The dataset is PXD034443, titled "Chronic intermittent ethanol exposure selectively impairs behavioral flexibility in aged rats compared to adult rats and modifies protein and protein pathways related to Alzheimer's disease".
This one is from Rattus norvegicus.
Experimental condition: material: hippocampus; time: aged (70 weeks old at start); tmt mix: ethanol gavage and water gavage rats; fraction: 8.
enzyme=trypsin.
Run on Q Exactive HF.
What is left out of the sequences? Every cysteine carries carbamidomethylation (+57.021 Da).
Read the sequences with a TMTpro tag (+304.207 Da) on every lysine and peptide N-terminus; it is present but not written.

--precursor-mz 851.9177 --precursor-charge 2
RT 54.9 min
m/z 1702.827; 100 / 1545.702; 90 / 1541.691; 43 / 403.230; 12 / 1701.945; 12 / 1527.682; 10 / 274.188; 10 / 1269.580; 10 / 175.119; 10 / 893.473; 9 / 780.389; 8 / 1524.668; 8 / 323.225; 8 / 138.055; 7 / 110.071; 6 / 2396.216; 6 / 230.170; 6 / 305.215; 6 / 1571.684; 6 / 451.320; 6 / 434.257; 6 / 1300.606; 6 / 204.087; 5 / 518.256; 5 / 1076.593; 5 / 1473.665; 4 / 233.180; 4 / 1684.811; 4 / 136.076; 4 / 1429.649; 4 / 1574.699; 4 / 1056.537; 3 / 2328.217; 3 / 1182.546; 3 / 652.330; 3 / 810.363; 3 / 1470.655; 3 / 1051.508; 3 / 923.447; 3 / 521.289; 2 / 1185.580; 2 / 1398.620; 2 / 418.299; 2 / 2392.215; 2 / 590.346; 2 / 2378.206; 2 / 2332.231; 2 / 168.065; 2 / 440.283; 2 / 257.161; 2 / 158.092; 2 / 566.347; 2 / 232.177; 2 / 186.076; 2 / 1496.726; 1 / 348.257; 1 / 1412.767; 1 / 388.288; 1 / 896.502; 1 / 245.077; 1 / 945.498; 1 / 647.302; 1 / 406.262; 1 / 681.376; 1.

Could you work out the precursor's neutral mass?
With 1.00728 as the proton mass, (m/z − 1.00728) × 2 = 1701.821 Da.

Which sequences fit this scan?
  ESMQLYEDEVR (0.99)

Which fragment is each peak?
mz,ion
175.119,y1+
274.188,y2+
403.230,y3+
518.256,y4+
647.302,y5+
810.363,y6+
923.447,y7+
1051.508,y8+
1182.546,y9+
1269.580,y10+
434.257,b1+
521.289,b2+
652.330,b3+
780.389,b4+
893.473,b5+
1056.537,b6+
1185.580,b7+
1300.606,b8+
1429.649,b9+
158.092,y1-NH3+
257.161,y2-NH3+
406.262,a1+
1702.827,prec+
136.076,immonium Y
305.215,intact tag